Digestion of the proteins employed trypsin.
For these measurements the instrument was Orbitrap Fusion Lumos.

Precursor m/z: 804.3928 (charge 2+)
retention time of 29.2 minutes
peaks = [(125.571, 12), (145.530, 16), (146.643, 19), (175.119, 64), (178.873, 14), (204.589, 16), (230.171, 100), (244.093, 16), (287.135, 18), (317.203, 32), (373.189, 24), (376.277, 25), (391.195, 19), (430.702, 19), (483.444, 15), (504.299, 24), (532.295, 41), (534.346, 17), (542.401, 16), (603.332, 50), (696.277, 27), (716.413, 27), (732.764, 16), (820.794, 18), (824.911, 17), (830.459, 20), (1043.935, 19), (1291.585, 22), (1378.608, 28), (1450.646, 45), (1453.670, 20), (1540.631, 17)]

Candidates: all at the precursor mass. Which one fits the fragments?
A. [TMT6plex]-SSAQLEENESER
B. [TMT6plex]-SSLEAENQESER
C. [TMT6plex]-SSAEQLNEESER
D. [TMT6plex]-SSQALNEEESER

Answer: D, [TMT6plex]-SSQALNEEESER. Tally of matched b and y ions: 6 for A, 4 for B, 4 for C and 8 for D.

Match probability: 99%
What each peak is: 175.119 = y1 | 230.171 = cleaved tag | 244.093 = internal NE | 287.135 = y2-NH3 | 317.203 = b1 | 391.195 = y3 | 504.299 = a3 | 532.295 = b3 | 603.332 = b4 | 716.413 = b5 | 830.459 = b6 | 1291.585 = y11